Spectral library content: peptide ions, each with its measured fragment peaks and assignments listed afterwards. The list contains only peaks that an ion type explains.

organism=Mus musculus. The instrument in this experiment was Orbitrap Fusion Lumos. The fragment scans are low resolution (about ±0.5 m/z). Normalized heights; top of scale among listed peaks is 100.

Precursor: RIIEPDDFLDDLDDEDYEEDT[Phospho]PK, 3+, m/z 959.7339
130.15 7 y_1-NH3
136.01 34 Y immonium
147.12 8 y_1
213.08 10 y_3++
226.16 14 y_2-H2O
244.13 23 y_2
270.22 6 b_2
327.20 18 y_3-H3PO4
355.20 9 a_3
383.22 15 b_3
442.25 9 y_4-H3PO4
484.30 14 a_4
512.29 38 b_4
513.24 8 b_4 isotope
540.13 9 y_4
571.31 11 y_5-H3PO4
700.35 11 y_6-H3PO4
707.30 7 b_6-NH3
724.40 15 b_6
725.21 9 b_6 isotope
780.23 6 y_6-H2O
798.25 9 y_6
839.28 100 b_7
840.38 30 b_7 isotope
986.44 42 b_8
987.38 21 b_8 isotope
1071.52 10 a_9
1076.29 7 y_8
1099.62 6 b_9
1205.42 6 y_9
1214.53 7 b_10
1329.67 22 b_11
1330.59 22 b_11 isotope
1337.39 7 y_11-H3PO4
1435.50 9 y_11
Assignment confidence: 0.99

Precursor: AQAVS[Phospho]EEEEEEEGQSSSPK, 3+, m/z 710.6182
129.05 21 y_1-H2O
136.06 100 b_3++
147.09 23 y_1
200.04 20 b_2
226.15 21 y_2-H2O
244.13 46 y_2
271.06 23 b_3
331.10 32 y_3
370.14 15 b_4
505.22 34 y_5
568.25 31 b_6-H3PO4
603.93 19 y_11++
656.30 17 b_11++
819.42 35 y_8
826.23 16 b_8-H3PO4
Assignment confidence: 0.99

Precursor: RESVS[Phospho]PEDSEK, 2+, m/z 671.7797
129.14 18 a_1 or y_1-H2O
147.08 25 y_1
258.08 10 a_2 or y_2-H2O
276.11 6 y_2
286.17 3 b_2
363.10 19 y_3
441.83 15 b_8-H3PO4++
455.15 3 b_4-NH3
472.11 6 b_4
473.28 2 b_4 isotope
478.24 11 y_4
541.18 37 b_5-H3PO4
542.21 8 b_5-H3PO4 isotope
589.24 3 y_5-H2O
622.98 100 prec-H3PO4++
639.38 3 b_5
704.31 14 y_6
705.21 3 y_6 isotope
767.27 8 b_7-H3PO4
768.07 4 b_7-H3PO4 isotope
773.28 4 y_7-H3PO4
865.23 5 b_7
866.21 2 b_7 isotope
882.34 27 b_8-H3PO4
883.27 7 b_8-H3PO4 isotope
969.31 6 b_9-H3PO4
1088.44 3 y_10-H3PO4
1098.42 10 b_10-H3PO4
1099.38 7 b_10-H3PO4 isotope
Assignment confidence: 0.99

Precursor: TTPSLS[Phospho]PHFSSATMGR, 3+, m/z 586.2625
157.06 52 y_1-H2O
175.04 87 y_1
203.07 30 b_2
464.27 20 y_4
497.42 58 y_9++
535.28 17 y_5
545.96 44 y_10++
568.33 19 b_10++
622.22 21 y_6
636.85 45 y_12-H3PO4++
685.84 18 y_12++
709.26 78 y_7
710.26 34 y_7 isotope
729.02 100 y_14-H3PO4++ or y_13++
856.34 88 y_8
857.32 47 y_8 isotope
1090.39 29 y_10
1091.47 22 y_10 isotope
Assignment confidence: 0.98